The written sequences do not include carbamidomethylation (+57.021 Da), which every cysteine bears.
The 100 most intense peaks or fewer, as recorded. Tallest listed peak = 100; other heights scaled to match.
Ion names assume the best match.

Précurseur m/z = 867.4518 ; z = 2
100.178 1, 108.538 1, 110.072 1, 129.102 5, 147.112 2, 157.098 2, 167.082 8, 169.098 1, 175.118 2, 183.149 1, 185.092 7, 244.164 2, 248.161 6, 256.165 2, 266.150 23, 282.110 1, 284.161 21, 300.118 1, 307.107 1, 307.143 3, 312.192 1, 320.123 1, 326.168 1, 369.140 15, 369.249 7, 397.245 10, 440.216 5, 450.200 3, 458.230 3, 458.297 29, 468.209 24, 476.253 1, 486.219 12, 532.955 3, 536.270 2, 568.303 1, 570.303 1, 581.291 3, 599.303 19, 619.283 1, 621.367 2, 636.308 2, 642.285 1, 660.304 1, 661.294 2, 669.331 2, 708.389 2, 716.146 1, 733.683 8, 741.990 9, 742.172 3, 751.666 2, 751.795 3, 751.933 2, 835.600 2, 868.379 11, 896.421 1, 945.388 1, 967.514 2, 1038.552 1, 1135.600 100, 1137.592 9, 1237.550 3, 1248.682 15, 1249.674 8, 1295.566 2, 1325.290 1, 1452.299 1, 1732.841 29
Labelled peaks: 147.112 y1 +K, 248.161 y2 +T, 458.297 y4 +PI, 621.367 y5 +Y, 708.389 y6 +S, 967.514 y9 +STA, 1038.552 y10 +A, 1135.600 y11 +P, 568.303 y11²⁺, 1248.682 y12 +L, 300.118 b3 +SDP, 486.219 b5 +SV, 599.303 b6 +L, 129.102 y1-H2O, 282.110 b3-H2O, 369.140 b4-H2O, 468.209 b5-H2O, 581.291 b6-H2O, 157.098 int PS-CO, 167.082 int PS-H2O, 169.098 int PA, 185.092 int PS, 266.150 int PSV-H2O, 284.161 int PSV, 312.192 int PIT, 397.245 int PSVL
Leading candidate: SDPSVLPASTASYPITK (confidence 0.95)
PTMs: none
Calculated mass: 1732.8883 Da
Precursor mass error: +0.4 ppm
Matched intensity: 68%
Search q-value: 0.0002
Protein match: CS domain-containing protein (Tb11.01.7120, Q381N7)
Location: 61-77
Taxon: Trypanosoma brucei
Precursor neutral mass: 1732.889 Da
Order not shown by the fragments: S1-P3, S4-V5, S9-A11, P14-I15

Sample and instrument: The origin of the sample is Trypanosoma brucei. Conditions of this sample: material: cells; time: bloodstream form. The proteins underwent trypsin digestion. MS used: Q Exactive. The peak lists were processed by MaxQuant, which moves fragments of known charge to their 1+ m/z.